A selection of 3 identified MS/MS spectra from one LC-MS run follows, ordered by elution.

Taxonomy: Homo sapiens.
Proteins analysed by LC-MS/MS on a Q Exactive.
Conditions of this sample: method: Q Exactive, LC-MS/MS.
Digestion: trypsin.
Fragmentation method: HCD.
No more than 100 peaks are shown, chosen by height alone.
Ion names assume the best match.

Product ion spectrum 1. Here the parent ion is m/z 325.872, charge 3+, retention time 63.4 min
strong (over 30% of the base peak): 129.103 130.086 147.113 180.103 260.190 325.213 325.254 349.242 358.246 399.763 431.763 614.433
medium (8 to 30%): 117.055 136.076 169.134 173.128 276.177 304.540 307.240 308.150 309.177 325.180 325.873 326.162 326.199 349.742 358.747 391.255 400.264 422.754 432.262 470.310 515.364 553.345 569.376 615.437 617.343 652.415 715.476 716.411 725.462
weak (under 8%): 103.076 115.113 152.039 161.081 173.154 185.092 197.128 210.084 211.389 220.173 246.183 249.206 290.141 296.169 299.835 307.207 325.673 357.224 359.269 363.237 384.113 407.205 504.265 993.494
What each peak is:
129.103,y1-H2O
130.086,y1-NH3
147.113,y1
197.128,b2-CH4SO
246.183,y2
304.540,precursor-CH4SO+++
309.177,b5++
325.873,precursor+++
349.242,y6-H2O++
349.742,y6-H2O++ isotope
357.224,int TVR
358.246,y6++
358.747,y6++ isotope
359.269,y3
399.763,y7-CH4SO++
400.264,y7-CH4SO++ isotope
422.754,y7-H2O++
431.763,y7++
432.262,y7++ isotope
470.310,int TVRI
515.364,y4
553.345,b5-CH4SO
614.433,y5
615.437,y5 isotope
617.343,b5
715.476,y6
Matches:
#1 LM(+15.99)TVRIVK (confidence 0.99)
Mods: oxidation on M2
Formula: C43H82N12O11S
Backbone bonds with an ion: 7 of 7
Protein's organism: Homo sapiens
Residues the ladder does not order: none

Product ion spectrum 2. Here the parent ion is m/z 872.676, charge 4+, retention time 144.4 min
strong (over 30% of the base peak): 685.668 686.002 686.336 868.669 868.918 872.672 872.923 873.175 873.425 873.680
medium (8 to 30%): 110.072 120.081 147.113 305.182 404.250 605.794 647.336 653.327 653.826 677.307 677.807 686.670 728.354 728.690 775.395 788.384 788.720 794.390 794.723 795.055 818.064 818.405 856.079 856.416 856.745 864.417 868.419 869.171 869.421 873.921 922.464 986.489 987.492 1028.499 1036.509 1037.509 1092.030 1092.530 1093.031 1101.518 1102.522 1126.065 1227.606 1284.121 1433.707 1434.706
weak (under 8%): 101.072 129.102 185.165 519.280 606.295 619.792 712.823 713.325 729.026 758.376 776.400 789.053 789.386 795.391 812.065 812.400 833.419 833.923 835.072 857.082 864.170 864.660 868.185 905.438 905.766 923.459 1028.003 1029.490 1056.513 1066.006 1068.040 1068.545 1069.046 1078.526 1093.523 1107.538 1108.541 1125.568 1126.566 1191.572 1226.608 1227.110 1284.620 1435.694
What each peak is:
101.072,immonium Q
110.072,immonium H
120.081,immonium F
129.102,y1-H2O
147.113,y1
305.182,y3
404.250,y4
519.280,y5
619.792,b11++
647.336,y6
653.327,y12++
653.826,y12++ isotope
677.307,b12++
677.807,b12++ isotope
685.668,b18+++
686.002,b18+++ isotope
686.336,b18+++ 2nd isotope
686.670,b18+++ 3rd isotope
712.823,b13++
713.325,b13++ isotope
728.354,b20+++
728.690,b20+++ isotope
729.026,b20+++ 2nd isotope
758.376,b7
775.395,y7
776.400,y7 isotope
794.390,b22+++
794.723,b22+++ isotope
795.055,b22+++ 2nd isotope
795.391,b22+++ 3rd isotope
818.064,b23+++
818.405,b23+++ isotope
856.079,b24+++
856.416,b24+++ isotope
856.745,b24+++ 2nd isotope
857.082,b24+++ 3rd isotope
868.185,precursor-H2O++++
868.419,precursor-NH3++++
868.669,precursor-NH3++++ isotope
868.918,precursor-NH3++++ 2nd isotope
869.171,precursor-NH3++++ 3rd isotope
872.672,precursor++++
872.923,precursor++++ isotope
873.175,precursor++++ 2nd isotope
873.425,precursor++++ 3rd isotope
905.438,y8-NH3
922.464,y8
923.459,y8 isotope
986.489,b9
987.492,b9 isotope
1028.003,b18++
1028.499,b18++ isotope
1036.509,y9
1037.509,y9 isotope
1056.513,b19++
1068.040,y20++
1068.545,y20++ isotope
1069.046,y20++ 2nd isotope
1092.030,b20++
1092.530,b20++ isotope
1093.031,b20++ 2nd isotope
1093.523,b20++ 3rd isotope
1101.518,b10
1102.522,b10 isotope
1107.538,y10
1108.541,y10 isotope
1125.568,y21++
1126.065,y21++ isotope
1126.566,y21++ 2nd isotope
1191.572,y11-NH3
1226.608,b23++
1227.110,b23++ isotope
1227.606,b23++ 2nd isotope
1433.707,y14
1434.706,y14 isotope
Matches:
#1 SSQLGREIDDHDAVLRFN(+0.98)GAPTANFQQDVGTK (confidence 0.99)
Mods: deamidation on N18
Formula: C148H231N45O53
Backbone bonds with an ion: 18 of 31
Protein's organism: Homo sapiens
Residues the ladder does not order: S1-E7, I8-D9, V14-N18, P21-T22, G30-T31

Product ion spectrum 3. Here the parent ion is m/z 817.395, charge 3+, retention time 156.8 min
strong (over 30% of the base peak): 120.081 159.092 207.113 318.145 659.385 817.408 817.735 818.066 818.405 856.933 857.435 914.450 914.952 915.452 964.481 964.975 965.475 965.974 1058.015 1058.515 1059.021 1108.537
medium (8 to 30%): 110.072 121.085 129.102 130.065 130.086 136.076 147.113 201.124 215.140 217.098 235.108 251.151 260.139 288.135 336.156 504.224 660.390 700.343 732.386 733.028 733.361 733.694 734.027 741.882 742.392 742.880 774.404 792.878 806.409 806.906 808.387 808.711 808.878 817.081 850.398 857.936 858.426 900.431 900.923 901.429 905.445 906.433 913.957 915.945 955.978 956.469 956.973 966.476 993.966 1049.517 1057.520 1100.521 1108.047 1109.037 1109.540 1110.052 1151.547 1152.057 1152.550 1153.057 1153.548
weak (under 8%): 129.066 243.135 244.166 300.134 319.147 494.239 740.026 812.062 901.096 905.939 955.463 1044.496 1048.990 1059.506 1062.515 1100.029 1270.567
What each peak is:
120.081,immonium F
121.085,immonium F isotope
129.102,y1-H2O
130.086,y1-NH3
136.076,immonium Y
147.113,y1
159.092,immonium W
207.113,a2
215.140,int LE-CO
217.098,b2-H2O
235.108,b2
243.135,int LE
260.139,int TW-CO
288.135,int TW
318.145,b3-H2O
319.147,b3-H2O isotope
336.156,b3
504.224,b4-H2O
659.385,y6
660.390,y6 isotope
741.882,y12++
774.404,y7
806.409,y13++
806.906,y13++ isotope
856.933,y14++
857.435,y14++ isotope
857.936,y14++ 2nd isotope
905.445,y15-H2O++
914.450,y15++
914.952,y15++ isotope
915.452,y15++ 2nd isotope
955.978,y16-H2O++
964.975,y16++
965.475,y16++ isotope
965.974,y16++ 2nd isotope
966.476,y16++ 3rd isotope
1058.015,y17++
1058.515,y17++ isotope
1059.021,y17++ 2nd isotope
1108.537,y18++
1109.037,y18++ isotope
1109.540,y18++ 2nd isotope
1110.052,y18++ 3rd isotope
1152.057,y19++
1152.550,y19++ isotope
1153.057,y19++ 2nd isotope
Matches:
#1 FSTWTN(+0.98)TEFRYLEDGGLERK (confidence 0.99)
Mods: deamidation on N6
Formula: C110H160N28O36
Backbone bonds with an ion: 11 of 19
Protein's organism: Homo sapiens
Residues the ladder does not order: F9-E13, G15-R19